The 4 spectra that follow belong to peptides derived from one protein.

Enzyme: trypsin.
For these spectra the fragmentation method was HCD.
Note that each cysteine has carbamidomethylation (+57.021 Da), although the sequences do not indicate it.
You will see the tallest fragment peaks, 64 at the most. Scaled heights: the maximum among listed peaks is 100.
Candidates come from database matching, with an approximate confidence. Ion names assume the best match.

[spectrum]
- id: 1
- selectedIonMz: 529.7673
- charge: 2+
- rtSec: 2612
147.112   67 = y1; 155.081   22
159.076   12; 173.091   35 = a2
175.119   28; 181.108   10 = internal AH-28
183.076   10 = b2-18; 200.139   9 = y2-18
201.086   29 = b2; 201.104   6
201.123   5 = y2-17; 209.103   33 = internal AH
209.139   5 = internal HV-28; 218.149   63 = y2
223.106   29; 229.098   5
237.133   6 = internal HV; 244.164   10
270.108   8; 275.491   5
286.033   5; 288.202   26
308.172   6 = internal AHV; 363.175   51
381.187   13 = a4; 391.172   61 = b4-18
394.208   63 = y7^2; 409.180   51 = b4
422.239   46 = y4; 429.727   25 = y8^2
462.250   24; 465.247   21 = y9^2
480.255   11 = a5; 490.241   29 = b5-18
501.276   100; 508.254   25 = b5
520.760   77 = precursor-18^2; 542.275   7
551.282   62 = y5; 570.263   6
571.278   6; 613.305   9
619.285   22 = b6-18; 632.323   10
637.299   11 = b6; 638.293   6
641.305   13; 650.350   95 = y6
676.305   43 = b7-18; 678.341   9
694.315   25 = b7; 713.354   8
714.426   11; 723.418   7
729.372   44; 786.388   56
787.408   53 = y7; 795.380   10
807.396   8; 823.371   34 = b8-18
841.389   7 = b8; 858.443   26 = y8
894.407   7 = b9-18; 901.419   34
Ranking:
1. EAAHVEGFAK (prob. 99%)

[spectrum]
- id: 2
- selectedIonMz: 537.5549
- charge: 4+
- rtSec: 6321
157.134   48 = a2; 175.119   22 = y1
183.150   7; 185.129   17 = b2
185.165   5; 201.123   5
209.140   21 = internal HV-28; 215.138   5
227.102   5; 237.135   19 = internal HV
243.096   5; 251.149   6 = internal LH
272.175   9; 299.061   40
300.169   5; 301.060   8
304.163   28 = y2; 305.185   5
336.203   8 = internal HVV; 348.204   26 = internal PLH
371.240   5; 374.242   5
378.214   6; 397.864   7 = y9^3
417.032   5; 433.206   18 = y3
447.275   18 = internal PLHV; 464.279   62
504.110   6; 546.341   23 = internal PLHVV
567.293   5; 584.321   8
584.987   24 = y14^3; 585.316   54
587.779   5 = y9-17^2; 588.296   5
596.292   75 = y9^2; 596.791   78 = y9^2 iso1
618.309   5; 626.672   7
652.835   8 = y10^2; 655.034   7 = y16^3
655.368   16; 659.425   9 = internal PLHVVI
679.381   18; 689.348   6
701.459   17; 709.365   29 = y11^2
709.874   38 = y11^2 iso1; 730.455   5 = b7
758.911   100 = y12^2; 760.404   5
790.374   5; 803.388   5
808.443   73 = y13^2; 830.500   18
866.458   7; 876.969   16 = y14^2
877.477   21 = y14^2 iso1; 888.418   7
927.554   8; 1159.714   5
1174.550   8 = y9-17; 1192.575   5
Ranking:
1. LAPLHVVIIPIYRNDEER (prob. 99%)
Likely co-fragmented peptide: FPEAVLLSAK (2+), giving y3 305.19, y7 701.46, y8 830.50, y9 927.55

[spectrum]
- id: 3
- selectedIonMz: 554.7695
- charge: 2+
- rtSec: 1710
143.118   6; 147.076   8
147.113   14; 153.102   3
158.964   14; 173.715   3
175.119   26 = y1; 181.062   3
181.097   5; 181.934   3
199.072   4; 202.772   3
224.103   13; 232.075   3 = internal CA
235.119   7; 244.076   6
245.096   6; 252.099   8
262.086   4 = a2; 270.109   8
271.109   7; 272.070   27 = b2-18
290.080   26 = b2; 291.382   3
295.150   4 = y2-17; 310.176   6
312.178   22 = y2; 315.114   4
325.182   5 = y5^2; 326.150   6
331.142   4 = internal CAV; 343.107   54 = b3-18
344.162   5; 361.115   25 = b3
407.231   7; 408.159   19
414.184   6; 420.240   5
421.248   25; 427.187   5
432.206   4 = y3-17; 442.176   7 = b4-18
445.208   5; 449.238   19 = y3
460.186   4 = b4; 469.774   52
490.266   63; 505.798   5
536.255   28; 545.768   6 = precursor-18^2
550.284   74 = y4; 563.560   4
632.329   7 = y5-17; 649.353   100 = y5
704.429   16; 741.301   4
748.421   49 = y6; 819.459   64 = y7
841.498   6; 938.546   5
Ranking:
1. ECAVVTHHR (prob. 99%)

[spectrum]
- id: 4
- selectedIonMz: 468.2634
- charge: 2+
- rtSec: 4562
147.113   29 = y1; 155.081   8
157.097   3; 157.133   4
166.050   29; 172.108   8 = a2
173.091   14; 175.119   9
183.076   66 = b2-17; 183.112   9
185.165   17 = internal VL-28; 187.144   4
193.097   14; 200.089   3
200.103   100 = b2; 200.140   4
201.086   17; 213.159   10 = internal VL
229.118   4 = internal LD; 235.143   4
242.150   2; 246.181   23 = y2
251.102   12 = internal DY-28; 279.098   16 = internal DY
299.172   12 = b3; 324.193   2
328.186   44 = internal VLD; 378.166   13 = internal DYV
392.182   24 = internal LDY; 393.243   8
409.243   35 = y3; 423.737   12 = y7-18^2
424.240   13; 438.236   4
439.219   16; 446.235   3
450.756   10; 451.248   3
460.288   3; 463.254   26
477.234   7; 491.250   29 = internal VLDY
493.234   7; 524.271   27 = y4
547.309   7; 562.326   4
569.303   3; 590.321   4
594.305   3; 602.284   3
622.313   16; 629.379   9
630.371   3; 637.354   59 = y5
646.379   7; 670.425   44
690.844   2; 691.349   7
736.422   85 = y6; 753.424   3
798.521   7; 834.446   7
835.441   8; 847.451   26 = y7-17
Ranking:
1. AQVLDYVK (prob. 99%)

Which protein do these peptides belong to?
Proline--tRNA ligase (proS, Q6MIW2, Bdellovibrio bacteriovorus).

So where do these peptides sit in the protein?
EAAHVEGFAK (80-89), ECAVVTHHR (90-98), LAPLHVVIIPIYRNDEER (296-313), AQVLDYVK (314-321).

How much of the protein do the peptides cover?
The sequence coverage is 45 of 499 residues, equal to 9%.